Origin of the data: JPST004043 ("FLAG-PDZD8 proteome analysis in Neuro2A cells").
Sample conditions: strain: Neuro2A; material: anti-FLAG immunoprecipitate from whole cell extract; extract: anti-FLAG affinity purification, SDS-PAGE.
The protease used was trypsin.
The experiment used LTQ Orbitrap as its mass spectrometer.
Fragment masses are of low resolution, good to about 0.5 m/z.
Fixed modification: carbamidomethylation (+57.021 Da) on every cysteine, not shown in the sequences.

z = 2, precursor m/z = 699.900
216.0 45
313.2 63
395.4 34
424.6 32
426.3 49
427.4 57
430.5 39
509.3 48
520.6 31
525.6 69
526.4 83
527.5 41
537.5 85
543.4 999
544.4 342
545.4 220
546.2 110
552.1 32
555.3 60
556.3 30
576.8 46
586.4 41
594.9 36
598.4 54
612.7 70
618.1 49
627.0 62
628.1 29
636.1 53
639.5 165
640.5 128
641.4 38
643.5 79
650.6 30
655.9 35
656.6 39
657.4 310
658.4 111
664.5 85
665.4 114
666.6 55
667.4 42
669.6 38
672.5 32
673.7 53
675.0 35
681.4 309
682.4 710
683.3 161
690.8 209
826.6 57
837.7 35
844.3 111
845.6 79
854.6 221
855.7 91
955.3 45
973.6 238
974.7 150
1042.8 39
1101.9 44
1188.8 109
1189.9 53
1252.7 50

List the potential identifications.
LPSKEGNKPSTLK
Reliability: high

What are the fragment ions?
- 426.3: b(4)
- 537.5: b(5)-H2O
- 555.3: b(5)
- 594.9: y(11)++
- 643.5: y(12)++
- 690.8: precursor-H2O++
- 837.7: b(8)-NH3
- 844.3: y(8)
- 854.6: b(8)
- 855.7: b(8) 13C
- 973.6: y(9)
- 974.7: y(9) 13C
- 1101.9: y(10)
- 1188.8: y(11)
- 1189.9: y(11) 13C
- 1252.7: b(12)

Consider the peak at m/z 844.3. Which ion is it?
That peak, m/z 844.3, is y(8): the last 8 residues (GNKPSTLK), charge 1+.

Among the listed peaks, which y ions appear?
y8, y9, y10, y11 and y12.